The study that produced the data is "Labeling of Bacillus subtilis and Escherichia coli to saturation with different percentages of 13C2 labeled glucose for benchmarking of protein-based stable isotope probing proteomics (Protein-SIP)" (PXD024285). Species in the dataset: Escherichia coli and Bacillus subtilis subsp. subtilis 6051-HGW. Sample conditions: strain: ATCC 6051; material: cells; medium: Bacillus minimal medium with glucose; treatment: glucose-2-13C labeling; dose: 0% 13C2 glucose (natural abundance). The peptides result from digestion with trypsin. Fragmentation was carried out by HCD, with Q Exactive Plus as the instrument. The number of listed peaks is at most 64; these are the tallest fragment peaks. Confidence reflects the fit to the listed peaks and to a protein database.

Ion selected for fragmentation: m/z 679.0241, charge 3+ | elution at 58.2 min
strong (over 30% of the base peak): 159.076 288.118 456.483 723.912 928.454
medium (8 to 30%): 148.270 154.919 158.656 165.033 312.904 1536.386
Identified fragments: 159.076 -> b2; 288.118 -> b3; 723.912 -> y12++
Best match: TGEVSDPVKTQYGYHIIK
Conf.: about even